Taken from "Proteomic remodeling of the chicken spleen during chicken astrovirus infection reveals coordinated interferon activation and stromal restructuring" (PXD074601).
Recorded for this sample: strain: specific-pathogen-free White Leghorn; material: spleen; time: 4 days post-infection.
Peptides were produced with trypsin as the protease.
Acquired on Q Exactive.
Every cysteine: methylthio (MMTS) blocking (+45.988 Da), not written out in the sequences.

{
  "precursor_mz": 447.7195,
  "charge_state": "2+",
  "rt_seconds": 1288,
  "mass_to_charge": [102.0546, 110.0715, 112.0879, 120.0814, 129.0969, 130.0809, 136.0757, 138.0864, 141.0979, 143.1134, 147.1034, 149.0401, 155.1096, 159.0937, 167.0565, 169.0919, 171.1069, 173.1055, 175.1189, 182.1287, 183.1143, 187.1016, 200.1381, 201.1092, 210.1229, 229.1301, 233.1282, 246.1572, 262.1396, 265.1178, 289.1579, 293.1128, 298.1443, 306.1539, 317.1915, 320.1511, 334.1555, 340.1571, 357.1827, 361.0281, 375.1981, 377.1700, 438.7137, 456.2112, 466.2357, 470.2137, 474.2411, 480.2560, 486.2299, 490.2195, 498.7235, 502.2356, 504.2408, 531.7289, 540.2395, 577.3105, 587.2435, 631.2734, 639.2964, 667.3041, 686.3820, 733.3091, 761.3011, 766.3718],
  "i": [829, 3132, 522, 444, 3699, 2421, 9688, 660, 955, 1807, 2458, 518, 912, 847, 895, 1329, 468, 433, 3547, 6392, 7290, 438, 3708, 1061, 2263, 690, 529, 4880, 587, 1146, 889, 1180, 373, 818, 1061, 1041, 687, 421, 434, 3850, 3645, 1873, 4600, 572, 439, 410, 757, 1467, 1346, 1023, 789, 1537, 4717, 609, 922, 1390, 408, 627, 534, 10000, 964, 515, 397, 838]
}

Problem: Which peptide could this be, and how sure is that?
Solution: QVYEEAR (prob. 0.99)

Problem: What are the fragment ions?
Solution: [(102.0546, "imm(E)"), (112.0879, "imm(R-NH3)"), (136.0757, "imm(Y)"), (175.1189, "y1"), (200.1381, "a2"), (210.1229, "b2-H2O"), (229.1301, "y2-NH3"), (246.1572, "y2"), (265.1178, "internal YE-CO"), (293.1128, "internal YE"), (334.1555, "y5²⁺"), (375.1981, "y3"), (438.7137, "p-H2O²⁺"), (486.2299, "y4-H2O"), (504.2408, "y4"), (631.2734, "b5-H2O"), (667.3041, "y5"), (766.3718, "y6")]